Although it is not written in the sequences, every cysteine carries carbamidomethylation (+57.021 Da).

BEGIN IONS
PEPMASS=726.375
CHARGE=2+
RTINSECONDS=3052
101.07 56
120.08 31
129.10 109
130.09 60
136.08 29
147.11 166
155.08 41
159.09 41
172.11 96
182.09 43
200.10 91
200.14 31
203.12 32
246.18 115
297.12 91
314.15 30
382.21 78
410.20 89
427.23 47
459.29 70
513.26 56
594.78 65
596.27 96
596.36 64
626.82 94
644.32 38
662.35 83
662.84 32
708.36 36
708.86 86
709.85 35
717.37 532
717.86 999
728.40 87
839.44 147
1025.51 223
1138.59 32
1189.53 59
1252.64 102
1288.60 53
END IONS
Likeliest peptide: QAGGLWNEHGGVVK
P(correct): 0.99
Mods: none; Chemical formula: C64H98N20O19; Monoisotopic mass: 1450.7317 Da; Bonds covered: 8 of 13; From protein: Uncharacterized protein (WBGene00117036, A0A2A6CP70); Precursor neutral mass: 1450.735 Da; Stretches of unproven order: N7-H9, G10-V12
Marked peaks: 717.86 -> precursor-NH3++, 717.37 -> precursor-H2O++, 1025.51 -> y9, 147.11 -> y1, 839.44 -> y8, 246.18 -> y2, 129.10 -> y1-H2O, 1252.64 -> y12, 172.11 -> a2, 626.82 -> y12++, 297.12 -> b4-NH3, 200.10 -> b2, 410.20 -> b5-NH3, 662.35 -> y13++, 459.29 -> y5, 594.78 -> b12-H2O++, 130.09 -> y1-NH3, 1189.53 -> b12-NH3, 513.26 -> y9++, 101.07 -> a1, 1288.60 -> b13-NH3, 427.23 -> b5, 182.09 -> b2-H2O, 159.09 -> imm. W, 644.32 -> b13-H2O++, 708.36 -> y7-NH3, 1138.59 -> y10, 314.15 -> b4

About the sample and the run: The study covers Caenorhabditis briggsae and Pristionchus pacificus. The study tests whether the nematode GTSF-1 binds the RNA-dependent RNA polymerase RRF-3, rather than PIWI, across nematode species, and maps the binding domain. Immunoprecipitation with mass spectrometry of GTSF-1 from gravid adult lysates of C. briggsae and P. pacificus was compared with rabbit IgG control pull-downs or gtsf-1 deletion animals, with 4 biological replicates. Recorded for this sample: material: whole animals (gravid adults); genotype: wild type; treatment: IgG control (rabbit IgG); time: adult; extract: immunoprecipitation. Protease: trypsin. Instrument used: Q Exactive Plus. Fragmentation used: HCD.